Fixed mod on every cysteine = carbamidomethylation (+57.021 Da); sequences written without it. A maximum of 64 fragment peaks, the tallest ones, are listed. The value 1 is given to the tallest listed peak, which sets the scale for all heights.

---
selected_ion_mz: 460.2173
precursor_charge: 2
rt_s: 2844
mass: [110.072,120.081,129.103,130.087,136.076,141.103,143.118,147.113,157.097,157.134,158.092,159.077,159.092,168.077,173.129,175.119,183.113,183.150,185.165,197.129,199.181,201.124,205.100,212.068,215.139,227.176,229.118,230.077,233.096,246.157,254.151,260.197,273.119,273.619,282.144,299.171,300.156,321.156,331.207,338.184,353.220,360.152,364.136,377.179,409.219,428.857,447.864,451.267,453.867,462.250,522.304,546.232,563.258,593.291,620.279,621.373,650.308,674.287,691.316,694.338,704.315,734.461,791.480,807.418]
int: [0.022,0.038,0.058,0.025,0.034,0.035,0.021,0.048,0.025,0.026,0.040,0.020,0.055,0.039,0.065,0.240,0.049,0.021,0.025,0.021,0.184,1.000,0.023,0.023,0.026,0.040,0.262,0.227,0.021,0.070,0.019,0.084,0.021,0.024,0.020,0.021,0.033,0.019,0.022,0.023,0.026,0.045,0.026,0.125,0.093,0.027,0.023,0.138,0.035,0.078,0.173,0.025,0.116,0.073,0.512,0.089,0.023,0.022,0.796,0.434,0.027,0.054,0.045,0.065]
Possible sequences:
1. DLAGWSDR (confident, 99%)
Monoisotopic mass: 918.4195 Da
Bond coverage: 5 of 7
Neutral mass: 918.420 Da
Peaks accounted for: y1-NH3+ at 158.092, W immonium at 159.092, y1+ at 175.119, a2+ at 201.124, b2+ at 229.118, y2-NH3+ at 273.119, y4-NH3++ at 273.619, b3-H2O+ at 282.144, b3+ at 300.156, y3-NH3+ at 360.152, y3+ at 377.179, y4-NH3+ at 546.232, y4+ at 563.258, y5+ at 620.279, y6-NH3+ at 674.287, y6+ at 691.316
Further peaks fit a co-eluting peptide: QGLVLAYR (2+), giving b3+ at 299.171, y2+ at 338.184, y3+ at 409.219, y4+ at 522.304, y5+ at 621.373, y6+ at 734.461, y7+ at 791.480

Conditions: This sample is of Moorella thermoacetica ATCC 39073 origin. The sample: strain: ATCC 39073. Proteins were subjected to digestion with trypsin. Spectra from Orbitrap Fusion Lumos, fragmentation method HCD.